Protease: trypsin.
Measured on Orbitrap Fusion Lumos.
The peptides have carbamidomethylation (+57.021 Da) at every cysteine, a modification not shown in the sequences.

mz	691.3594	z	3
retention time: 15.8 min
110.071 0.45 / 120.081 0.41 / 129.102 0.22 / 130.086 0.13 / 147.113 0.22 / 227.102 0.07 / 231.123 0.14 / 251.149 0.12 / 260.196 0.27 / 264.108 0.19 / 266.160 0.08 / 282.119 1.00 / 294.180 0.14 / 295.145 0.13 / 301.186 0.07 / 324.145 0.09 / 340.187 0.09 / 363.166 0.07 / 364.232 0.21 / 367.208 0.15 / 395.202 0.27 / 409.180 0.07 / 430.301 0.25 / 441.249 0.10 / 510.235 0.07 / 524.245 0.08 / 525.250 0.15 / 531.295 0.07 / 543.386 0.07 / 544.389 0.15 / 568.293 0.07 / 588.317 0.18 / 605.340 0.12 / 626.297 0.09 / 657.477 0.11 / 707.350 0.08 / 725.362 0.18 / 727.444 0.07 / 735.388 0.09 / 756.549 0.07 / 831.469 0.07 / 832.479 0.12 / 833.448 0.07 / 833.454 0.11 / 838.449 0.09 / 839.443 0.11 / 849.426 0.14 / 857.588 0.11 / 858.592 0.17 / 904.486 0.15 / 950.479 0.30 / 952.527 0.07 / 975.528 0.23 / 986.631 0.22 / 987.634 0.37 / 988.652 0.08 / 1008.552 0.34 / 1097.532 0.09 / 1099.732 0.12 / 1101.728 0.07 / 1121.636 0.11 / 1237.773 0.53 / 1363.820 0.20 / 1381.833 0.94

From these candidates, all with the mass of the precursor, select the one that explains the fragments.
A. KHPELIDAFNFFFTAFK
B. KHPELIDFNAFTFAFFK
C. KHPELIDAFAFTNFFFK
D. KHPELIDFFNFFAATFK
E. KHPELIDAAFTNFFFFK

Select E (KHPELIDAAFTNFFFFK).

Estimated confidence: near certain
Peaks accounted for: 110.071 is imm H, 120.081 is imm F, 129.102 is y1-H2O, 130.086 is y1-NH3, 147.113 is y1, 266.160 is b2, 294.180 is y2, 340.187 is internal PEL, 363.166 is internal FTN, 441.249 is y3, 510.235 is internal FTNF, 568.293 is internal PELID, 588.317 is y4, 605.340 is b5, 725.362 is y12-H2O²⁺, 735.388 is y5, 833.454 is b7, 849.426 is y6, 904.486 is b8, 950.479 is y7, 975.528 is b9, 1097.532 is y8